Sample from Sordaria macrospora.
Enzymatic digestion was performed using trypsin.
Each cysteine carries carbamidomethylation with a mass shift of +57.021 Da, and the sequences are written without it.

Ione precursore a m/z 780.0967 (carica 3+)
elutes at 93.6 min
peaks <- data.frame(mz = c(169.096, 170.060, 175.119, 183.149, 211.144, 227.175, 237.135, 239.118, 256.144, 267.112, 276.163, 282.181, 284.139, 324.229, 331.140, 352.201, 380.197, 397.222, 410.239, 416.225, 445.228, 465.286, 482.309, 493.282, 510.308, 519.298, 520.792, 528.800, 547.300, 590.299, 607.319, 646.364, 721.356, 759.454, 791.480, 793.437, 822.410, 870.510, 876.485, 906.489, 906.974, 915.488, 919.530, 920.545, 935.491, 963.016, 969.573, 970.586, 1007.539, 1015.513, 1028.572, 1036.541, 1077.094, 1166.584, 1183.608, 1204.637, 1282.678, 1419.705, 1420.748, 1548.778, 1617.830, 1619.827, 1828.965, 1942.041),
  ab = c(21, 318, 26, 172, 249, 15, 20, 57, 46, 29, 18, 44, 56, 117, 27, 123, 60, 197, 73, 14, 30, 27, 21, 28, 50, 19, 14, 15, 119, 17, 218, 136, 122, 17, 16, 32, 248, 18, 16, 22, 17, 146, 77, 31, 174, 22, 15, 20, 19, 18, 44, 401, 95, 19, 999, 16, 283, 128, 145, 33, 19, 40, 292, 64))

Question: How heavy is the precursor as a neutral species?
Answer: Evaluating 3 × (m/z − 1.00728) gives 2337.268 Da.

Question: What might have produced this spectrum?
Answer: WPLLPLAQHVFTLTNPYATR
P(correct): 99%

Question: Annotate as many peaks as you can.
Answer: y1 = 175.119, PL-CO internal = 183.149, PL internal = 211.144, LL internal = 227.175, HV internal = 237.135, a2 = 256.144, y2 = 276.163, PLA internal = 282.181, b2 = 284.139, PLL internal = 324.229, b3 = 397.222, PLAQ internal = 410.239, a4 = 482.309, b4 = 510.308, b9 2+ = 528.800, PLAQH internal = 547.300, y5 = 607.319, PLAQHV internal = 646.364, y6 = 721.356, b7 = 791.480, y7 = 822.410, b16-NH3 2+ = 906.489, b8 = 919.530, y8 = 935.491, y17-NH3 2+ = 963.016, y9 = 1036.541, y10-NH3 = 1166.584, y10 = 1183.608, y11 = 1282.678, y16 = 1828.965, y17 = 1942.041

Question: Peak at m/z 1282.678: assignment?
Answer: mz=1282.678; ion=y11; description=the last 11 residues (VFTLTNPYATR), charge 1+

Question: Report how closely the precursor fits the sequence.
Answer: The computed m/z is 780.0951; the error is therefore +2.1 ppm.

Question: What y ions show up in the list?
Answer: y1, y2, y5, y6, y7, y8, y9, y10, y11, y16 and y17.

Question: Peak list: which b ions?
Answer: b2, b3, b4, b7, b8 and b9.